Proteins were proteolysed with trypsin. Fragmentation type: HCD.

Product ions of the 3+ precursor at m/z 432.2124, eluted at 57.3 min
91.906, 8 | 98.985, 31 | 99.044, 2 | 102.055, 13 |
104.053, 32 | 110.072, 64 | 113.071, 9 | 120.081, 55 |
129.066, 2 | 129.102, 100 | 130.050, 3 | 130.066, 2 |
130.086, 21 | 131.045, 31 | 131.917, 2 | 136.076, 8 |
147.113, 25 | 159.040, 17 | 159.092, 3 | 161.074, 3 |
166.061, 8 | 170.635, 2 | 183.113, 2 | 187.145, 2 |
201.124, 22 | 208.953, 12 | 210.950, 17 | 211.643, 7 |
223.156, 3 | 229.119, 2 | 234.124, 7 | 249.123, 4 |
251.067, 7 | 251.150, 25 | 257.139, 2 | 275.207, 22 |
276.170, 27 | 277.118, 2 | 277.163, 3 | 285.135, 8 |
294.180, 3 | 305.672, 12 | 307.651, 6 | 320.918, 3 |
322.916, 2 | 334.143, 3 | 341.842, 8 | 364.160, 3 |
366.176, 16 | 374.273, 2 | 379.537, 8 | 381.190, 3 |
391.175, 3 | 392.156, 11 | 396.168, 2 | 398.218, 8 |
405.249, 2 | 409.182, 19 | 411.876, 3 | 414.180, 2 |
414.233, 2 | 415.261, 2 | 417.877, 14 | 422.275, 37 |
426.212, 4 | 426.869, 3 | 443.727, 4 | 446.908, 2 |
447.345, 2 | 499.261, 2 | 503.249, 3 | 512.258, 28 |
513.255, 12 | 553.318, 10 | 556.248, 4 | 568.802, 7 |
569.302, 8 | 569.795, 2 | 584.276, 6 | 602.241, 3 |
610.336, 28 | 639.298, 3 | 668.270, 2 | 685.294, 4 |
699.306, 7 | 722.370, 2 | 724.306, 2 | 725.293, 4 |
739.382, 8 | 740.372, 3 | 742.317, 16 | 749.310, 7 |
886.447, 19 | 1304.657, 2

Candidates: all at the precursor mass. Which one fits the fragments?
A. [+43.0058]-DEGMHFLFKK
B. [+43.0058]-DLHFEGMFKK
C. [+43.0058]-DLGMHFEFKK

B
b and y ions with a match: 6 for A, 18 for B and 7 for C.

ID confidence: firm, 99%
Identified fragments: {"y1": 147.113, "y2": 275.207, "y3": 422.275, "y3²⁺": 211.643, "y4": 553.318, "y4²⁺": 277.163, "y5": 610.336, "y5²⁺": 305.672, "y6": 739.382, "y7": 886.447, "y7²⁺": 443.727, "y8²⁺": 512.258, "y8³⁺": 341.842, "y9²⁺": 568.802, "y9³⁺": 379.537, "b1": 159.040, "b3": 409.182, "b4": 556.248, "b5": 685.294, "b6": 742.317, "y1-H2O": 129.102, "y1-NH3": 130.086, "y3-NH3": 405.249, "y8-H2O²⁺": 503.249, "b3-H2O": 391.175, "b5-H2O²⁺": 334.143, "b6-H2O": 724.306, "a1": 131.045, "a3": 381.190, "precursor-H2O³⁺": 426.212, "internal LH-CO": 223.156, "internal FE-CO": 249.123, "internal LH": 251.150, "internal HF-CO": 257.139, "internal FK": 276.170, "internal FE": 277.118, "internal HF": 285.135, "internal HFE-H2O": 396.168, "internal LHF": 398.218, "internal HFE": 414.180, "immonium E": 102.055, "immonium M": 104.053, "immonium H": 110.072, "immonium F": 120.081, "y9²⁺+i": 569.302}